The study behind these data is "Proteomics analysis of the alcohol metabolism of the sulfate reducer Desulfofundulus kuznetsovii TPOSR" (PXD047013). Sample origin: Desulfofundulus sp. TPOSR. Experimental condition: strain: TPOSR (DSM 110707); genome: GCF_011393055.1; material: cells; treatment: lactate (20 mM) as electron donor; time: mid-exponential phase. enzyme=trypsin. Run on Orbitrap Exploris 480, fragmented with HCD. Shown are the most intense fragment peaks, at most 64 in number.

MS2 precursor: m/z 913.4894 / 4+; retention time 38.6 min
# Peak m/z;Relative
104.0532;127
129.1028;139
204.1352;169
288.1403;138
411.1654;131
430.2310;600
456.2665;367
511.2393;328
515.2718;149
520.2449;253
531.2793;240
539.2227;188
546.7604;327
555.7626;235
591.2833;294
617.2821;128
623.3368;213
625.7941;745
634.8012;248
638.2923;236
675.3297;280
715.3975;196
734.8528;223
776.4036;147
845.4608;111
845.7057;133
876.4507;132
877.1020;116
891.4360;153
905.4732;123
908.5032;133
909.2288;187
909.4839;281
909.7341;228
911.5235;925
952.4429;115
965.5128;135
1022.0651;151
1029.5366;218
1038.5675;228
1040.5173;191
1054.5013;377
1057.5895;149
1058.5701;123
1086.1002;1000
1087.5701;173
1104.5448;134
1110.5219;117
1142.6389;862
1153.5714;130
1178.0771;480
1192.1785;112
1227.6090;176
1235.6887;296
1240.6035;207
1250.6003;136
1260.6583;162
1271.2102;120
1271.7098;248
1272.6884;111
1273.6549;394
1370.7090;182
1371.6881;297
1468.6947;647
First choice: SGEHQVSLNSAASVIGALDKDRYEVIPVAITPEGK
Assignment confidence: very high
Calculated monoisotopic mass: 3649.8952 Da; Neutral mass: 3649.928 Da; Order taken from the database: S1-H4, S7-N9, D19-D21, R22-V25, P27-V28, A29-I30, P32-E33, G34-K35
Ion assignments: 1086.1002 [y(20)^2], 911.5235 [y(9)], 1142.6389 [y(21)^2], 625.7941 [b(13)-18^2], 430.2310 [y(4)], 456.2665 [y(9)^2], 511.2393 [b(10)-18^2], 546.7604 [b(11)-18^2], 1235.6887 [y(23)^2], 591.2833 [b(12)^2], 909.4839 [prec-17^4 iso1], 675.3297 [b(14)-18^2], 520.2449 [b(10)^2], 634.8012 [b(13)^2], 1271.7098 [y(24)^2 iso1], 531.2793 [y(5)], 638.2923 [b(6)], 555.7626 [b(11)^2], 909.7341 [prec-17^4 iso2], 715.3975 [y(7)], 1040.5173 [b(21)^2], 539.2227 [b(5)], 909.2288 [prec-17^4], 1370.7090 [b(26)^2], 204.1352 [y(2)], 1022.0651 [y(18)^2], 1057.5895 [y(19)^2], 129.1028 [y(1)-18], 1250.6003 [b(13)-18], 965.5128 [y(17)^2], 876.4507 [b(25)^3], 411.1654 [b(4)], 1271.2102 [y(24)^2], 1110.5219 [b(11)], 952.4429 [b(9)], 1192.1785 [y(22)^2]
Likely also present: VGMVFQRPNPFPMSVYDNVAYGPR, 3+, precursor 914.45. Ions: 288.1403 [b(3)], 776.4036 [y(7)], 891.4360 [y(8)], 1029.5366 [b(9)], 1054.5013 [y(9)], 1153.5714 [y(10)], 1240.6035 [y(11)], 1273.6549 [b(11)], 1468.6947 [y(13)]